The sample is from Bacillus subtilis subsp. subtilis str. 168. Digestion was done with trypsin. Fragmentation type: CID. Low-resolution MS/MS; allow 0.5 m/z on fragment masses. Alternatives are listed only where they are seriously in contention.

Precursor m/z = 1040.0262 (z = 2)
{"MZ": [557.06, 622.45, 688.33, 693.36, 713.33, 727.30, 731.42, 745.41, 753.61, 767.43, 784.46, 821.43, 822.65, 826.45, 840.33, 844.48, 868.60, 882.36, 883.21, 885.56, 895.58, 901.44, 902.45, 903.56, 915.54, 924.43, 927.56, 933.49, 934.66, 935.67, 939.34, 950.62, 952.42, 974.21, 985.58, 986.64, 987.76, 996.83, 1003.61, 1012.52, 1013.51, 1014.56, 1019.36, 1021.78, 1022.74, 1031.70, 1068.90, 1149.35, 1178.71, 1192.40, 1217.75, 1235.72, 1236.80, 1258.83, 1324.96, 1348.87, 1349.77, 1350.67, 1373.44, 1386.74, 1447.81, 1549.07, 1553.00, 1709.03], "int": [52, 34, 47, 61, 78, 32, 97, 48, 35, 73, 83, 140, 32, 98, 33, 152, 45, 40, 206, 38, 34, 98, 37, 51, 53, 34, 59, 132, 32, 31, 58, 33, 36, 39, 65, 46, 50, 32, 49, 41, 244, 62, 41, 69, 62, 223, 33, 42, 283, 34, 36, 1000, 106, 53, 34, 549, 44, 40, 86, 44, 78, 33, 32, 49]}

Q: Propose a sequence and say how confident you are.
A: GVDVC(+57.02)TVIGFPLGANTTETK (0.99)

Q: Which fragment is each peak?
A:
693.36: y6
713.33: b7-H2O
731.42: b7
821.43: y8
826.45: b8-H2O
844.48: b8
901.44: b9
902.45: b9 iso1
1013.51: y10-H2O
1178.71: y11
1217.75: y12-H2O
1235.72: y12
1236.80: y12 iso1
1258.83: b12
1348.87: y13
1349.77: y13 iso1
1386.74: b14
1447.81: y14
1709.03: y16

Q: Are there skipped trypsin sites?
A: No, none.